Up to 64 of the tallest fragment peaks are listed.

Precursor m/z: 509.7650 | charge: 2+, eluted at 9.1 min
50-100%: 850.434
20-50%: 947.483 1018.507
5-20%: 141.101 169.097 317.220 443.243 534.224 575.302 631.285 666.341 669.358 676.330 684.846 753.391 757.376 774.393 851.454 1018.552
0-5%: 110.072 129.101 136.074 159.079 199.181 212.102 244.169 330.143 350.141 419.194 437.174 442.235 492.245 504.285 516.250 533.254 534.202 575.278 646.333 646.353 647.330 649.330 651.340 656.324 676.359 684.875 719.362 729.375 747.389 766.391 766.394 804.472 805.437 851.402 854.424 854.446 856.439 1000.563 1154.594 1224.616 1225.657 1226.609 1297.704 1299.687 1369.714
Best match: APPSYADLGK, almost certain, 99%
Chemical formula: C46H71N11O15
Mass error: +2.3 ppm
Matched intensity: 47%
Bonds covered: 6 of 9
Measured neutral mass: 1017.515 Da
Assigned peaks: y1-H2O = 129.101, immonium Y = 136.074, a2 = 141.101, b2 = 169.097, y3 = 317.220, internal PSYA = 419.194, b5 = 516.250, internal PSYAD = 534.224, y6-NH3 = 649.330, y6 = 666.341, y7 = 753.391, y8 = 850.434, y9 = 947.483

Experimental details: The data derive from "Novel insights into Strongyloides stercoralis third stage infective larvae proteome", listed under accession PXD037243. organism=Strongyloides stercoralis. The study characterises the proteome of Strongyloides stercoralis infective third-stage larvae (iL3) cultured from the stool of an infected person. Identified proteins were annotated by GO and InterPro terms and screened for low homology and predicted B-cell epitopes to propose serodiagnostic candidates. There is no comparison between conditions. 10,000 iL3 lysed in RapiGest/TEAB with sonication; reduced (TCEP), alkylated (iodoacetamide), trypsin-digested, C18 cleanup. Micro-LC (Halo C18) and nano-LC (PepMap C18) with TripleTOF 5600+ DDA; searched with ProteinPilot/Mascot against S. stercoralis UniProt. Experimental condition: material: infective third-stage larvae (iL3); time: 3 days agar plate culture; extract: RapiGest SF in TEAB lysate, tryptic digest. Proteolytic enzyme: trypsin. What were the spectra measured on? TripleTOF 5600.